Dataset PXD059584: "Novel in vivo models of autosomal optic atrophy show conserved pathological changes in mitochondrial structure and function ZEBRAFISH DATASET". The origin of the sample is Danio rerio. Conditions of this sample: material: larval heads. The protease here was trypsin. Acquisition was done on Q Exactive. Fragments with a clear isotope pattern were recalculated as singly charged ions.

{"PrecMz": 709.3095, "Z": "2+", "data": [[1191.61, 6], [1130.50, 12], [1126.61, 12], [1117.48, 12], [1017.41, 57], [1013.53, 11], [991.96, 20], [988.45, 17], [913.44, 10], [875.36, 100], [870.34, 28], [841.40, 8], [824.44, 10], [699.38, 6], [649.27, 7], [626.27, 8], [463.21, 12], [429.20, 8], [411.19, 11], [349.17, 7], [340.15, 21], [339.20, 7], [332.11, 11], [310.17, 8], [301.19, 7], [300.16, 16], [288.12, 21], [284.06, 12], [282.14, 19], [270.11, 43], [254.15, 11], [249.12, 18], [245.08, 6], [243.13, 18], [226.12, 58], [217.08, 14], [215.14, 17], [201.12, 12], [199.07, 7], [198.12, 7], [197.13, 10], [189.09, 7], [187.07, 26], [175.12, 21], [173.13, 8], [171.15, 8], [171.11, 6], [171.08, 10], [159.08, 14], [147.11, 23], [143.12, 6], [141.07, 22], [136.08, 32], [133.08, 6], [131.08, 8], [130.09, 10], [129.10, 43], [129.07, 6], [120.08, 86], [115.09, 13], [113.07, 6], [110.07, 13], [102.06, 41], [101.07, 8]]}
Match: ASEIFDEYNSDK
Match probability: 99%
Theoretical neutral mass: 1416.6045 Da
Precursor mass error: -0.0 ppm
Explained intensity: 41%
Cleavages seen: 8 of 11
Protein match: Voltage-dependent calcium channel subunit alpha-2/delta-1a isoform X1 (cacna2d1a, A0A8M3ARM5)
Location: 367-378
Species: Danio rerio
Observed mass: 1416.604 Da
Fragment matches:
102.06	immonium E
120.08	immonium F
129.10	y(1)-H2O+
130.09	y(1)-NH3+
131.08	a(2)+
136.08	immonium Y
141.07	b(2)-H2O+
147.11	y(1)+
159.08	b(2)+
270.11	b(3)-H2O+
288.12	b(3)+
349.17	y(3)+
463.21	y(4)+
626.27	y(5)+
870.34	y(7)+
1017.41	y(8)+
1130.50	y(9)+